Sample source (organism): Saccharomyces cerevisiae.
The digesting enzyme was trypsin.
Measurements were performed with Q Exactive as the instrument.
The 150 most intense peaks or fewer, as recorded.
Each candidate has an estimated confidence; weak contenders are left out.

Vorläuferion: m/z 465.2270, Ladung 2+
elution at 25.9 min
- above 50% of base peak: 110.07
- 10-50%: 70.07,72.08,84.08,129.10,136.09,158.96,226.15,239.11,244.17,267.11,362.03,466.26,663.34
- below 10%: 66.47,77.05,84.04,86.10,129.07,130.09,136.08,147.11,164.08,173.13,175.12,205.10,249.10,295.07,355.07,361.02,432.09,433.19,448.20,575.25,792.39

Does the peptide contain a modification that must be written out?
No, nothing to report.

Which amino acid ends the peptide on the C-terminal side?
Lysine [K].

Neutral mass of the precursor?
928.439 Da [(m/z − 1.00728) × 2].

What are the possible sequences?
HEFGSQPK
Match confidence: 98%

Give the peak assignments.
y1: 147.11
y2: 244.17
y6: 663.34
y7: 792.39
b2: 267.11
y1-H2O: 129.10
y1-NH3: 130.09
y2-H2O: 226.15
b2-H2O: 249.10
a2: 239.11
imm. P: 70.07
imm. E-H2O: 84.04
imm. K-NH3: 84.08
imm. H: 110.07

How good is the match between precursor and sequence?
-0.9 ppm, based on a calculated m/z of 465.2274.